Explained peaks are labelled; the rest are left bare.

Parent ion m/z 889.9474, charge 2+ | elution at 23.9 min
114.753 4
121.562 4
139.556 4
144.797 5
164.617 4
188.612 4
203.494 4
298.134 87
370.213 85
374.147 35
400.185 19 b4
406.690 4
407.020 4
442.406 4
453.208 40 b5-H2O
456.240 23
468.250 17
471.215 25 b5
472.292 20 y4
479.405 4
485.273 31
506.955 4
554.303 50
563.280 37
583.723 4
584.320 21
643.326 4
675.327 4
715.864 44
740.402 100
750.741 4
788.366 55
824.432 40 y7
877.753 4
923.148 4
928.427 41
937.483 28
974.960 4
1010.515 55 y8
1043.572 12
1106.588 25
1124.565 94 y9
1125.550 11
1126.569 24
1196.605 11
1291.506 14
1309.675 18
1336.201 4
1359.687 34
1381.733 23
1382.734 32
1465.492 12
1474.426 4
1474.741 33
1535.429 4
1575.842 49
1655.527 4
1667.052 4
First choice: GDQVALANWQSHPSLR
Match probability: 0.90
Modified residues: none; Calculated monoisotopic mass: 1777.8860 Da; Error: -3.2 ppm; Matched intensity: 22%; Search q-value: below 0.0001; From protein: Translation initiation factor eIF2B subunit delta (Eif2b4, Q61749); Residues: 469-484; Neutral mass: 1777.880 Da; Order not shown by the fragments: G1-V4, L6-A7, Q10-H12, P13-R16

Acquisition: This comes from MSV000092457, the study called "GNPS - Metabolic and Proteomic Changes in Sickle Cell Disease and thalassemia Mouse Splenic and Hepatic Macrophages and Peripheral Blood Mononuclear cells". Organism(s): Mus musculus. The sample: material: spleen macrophages; health: beta-thalassemia; genotype: Hbbth3/+ (heterozygous beta1/beta2 globin deletion). Proteins were subjected to digestion with trypsin. MS used: timsTOF Pro 2.